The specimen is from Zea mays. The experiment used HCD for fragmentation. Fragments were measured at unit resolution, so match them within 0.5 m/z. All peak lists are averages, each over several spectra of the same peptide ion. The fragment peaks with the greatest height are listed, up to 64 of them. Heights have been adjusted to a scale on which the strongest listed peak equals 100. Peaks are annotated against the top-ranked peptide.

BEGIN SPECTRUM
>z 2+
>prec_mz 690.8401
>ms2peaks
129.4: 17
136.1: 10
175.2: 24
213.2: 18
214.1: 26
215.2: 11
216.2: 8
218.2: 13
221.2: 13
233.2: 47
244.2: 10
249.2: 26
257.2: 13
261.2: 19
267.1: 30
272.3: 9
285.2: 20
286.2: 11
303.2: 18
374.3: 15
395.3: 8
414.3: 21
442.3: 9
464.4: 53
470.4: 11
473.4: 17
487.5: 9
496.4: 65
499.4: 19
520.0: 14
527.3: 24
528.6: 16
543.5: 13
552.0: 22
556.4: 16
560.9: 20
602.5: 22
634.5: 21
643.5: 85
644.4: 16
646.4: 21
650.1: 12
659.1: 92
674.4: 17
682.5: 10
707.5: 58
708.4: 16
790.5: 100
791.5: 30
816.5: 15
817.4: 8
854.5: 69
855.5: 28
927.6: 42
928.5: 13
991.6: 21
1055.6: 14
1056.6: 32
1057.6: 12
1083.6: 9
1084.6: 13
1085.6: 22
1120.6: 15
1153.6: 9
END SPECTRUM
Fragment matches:
175.2 → y1
303.2 → y2
374.3 → y3
473.4 → y4
707.5 → y6
854.5 → y7
991.6 → y8
496.4 → y8^2+
1120.6 → y9
560.9 → y9^2+
634.5 → y10^2+
261.2 → b2
527.3 → b4
674.4 → b5
285.2 → y2-H2O
233.2 → a2
499.4 → a4
646.4 → a5
708.4 → y6 iso1
855.5 → y7 iso1
Top candidate: LFEHFSM[+15.9949]VAQR (0.99)
Chemical formula: C62H93N17O17S
Matched intensity: 37%
Backbone bonds with an ion: 9 of 10